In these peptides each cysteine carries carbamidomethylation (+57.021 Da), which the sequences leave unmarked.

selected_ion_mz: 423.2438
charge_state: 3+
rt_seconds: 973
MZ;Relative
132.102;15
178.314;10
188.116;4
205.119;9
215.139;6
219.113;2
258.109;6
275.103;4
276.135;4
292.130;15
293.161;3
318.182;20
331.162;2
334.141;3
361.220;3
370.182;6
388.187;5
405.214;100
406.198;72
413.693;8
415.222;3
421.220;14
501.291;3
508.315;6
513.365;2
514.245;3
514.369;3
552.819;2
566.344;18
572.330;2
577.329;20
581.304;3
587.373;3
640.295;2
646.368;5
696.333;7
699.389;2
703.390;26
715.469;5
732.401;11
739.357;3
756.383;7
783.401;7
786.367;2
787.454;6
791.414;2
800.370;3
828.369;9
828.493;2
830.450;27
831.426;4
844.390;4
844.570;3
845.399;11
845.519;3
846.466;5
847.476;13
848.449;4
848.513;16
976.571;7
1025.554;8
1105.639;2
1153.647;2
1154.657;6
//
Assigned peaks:
- y_1, 132.102
- b_2, 276.135
- c_2, 293.161
- c_3, 421.220
- z_10++, 552.819
- z_5, 566.344
- c_10++, 577.329
- c_5, 646.368
- c_6, 703.390
- z_8, 848.513
- z_9, 976.571
- c_9, 1025.554
- z_10+H, 1105.639
- c_10, 1153.647
First choice: FQQKPGQPPKL, 0.99
PTMs: none; Molecular formula: C59H94N16O15; Monoisotopic mass: 1266.7085 Da; Mass error: +0.9 ppm

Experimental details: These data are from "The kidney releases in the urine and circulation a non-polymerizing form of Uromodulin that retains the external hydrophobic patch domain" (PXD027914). Taxon: Homo sapiens. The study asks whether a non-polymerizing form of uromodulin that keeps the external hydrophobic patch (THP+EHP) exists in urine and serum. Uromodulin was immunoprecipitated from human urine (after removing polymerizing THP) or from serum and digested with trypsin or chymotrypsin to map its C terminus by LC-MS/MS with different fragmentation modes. Conditions of this sample: method: Orbitrap Fusion Lumos, chymotrypsin digest, EThcD. Protease for the digest: chymotrypsin. Ions fragmented via EThcD.